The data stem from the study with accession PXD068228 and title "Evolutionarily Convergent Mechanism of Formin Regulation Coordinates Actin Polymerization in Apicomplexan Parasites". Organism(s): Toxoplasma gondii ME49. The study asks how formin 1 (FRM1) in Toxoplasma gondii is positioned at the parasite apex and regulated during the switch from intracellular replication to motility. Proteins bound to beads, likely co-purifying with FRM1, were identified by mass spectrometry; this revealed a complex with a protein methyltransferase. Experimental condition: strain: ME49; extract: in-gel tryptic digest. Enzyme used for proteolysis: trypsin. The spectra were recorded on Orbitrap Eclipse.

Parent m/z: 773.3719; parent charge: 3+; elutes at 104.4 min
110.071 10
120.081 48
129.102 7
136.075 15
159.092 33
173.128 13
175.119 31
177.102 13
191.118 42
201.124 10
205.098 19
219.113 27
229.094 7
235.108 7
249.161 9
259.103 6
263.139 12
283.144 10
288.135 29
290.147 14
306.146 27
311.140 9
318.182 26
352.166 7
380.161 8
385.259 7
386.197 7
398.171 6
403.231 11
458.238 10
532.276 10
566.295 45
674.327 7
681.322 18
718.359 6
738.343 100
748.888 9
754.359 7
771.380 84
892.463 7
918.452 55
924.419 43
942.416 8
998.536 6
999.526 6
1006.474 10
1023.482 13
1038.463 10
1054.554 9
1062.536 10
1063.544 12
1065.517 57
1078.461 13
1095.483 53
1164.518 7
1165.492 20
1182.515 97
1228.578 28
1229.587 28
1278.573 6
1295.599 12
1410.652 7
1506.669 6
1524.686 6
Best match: AFSLGFTANNLSGNWGDYIDR, 0.90
PTMs: none | Calculated mass: 2317.0764 Da | Error: +7.5 ppm | Explained intensity: 65% | Bond coverage: 13 of 20 | Protein match: Uncharacterized protein (TGME49_282180, A0A125YV77) | Protein positions: 266-286 | Protein's organism: Toxoplasma gondii | Precursor neutral mass: 2317.094 Da | Residues the ladder does not order: A1-F2, L4-N10
Labelled peaks:
y_1	175.119
y_2	290.147
y_3	403.231
y_4	566.295
y_5	681.322
y_6	738.343
y_7	924.419
y_8	1038.463
y_9	1095.483
y_10	1182.515
y_11	1295.599
b_2	219.113
b_3	306.146
b_10	1023.482
y_9-NH3	1078.461
y_10-H2O	1164.518
y_10-NH3	1165.492
y_11-NH3	1278.573
y_13-NH3	1506.669
b_3-H2O	288.135
b_5-H2O	458.238
b_10-NH3	1006.474
a_2	191.118
int. SL-CO	173.128
int. GF-CO	177.102
int. SL	201.124
int. GF	205.098
int. NN	229.094
int. FS	235.108
int. SGN	259.103
int. LGF	318.182
imm(F)	120.081
imm(Y)	136.075
imm(W)	159.092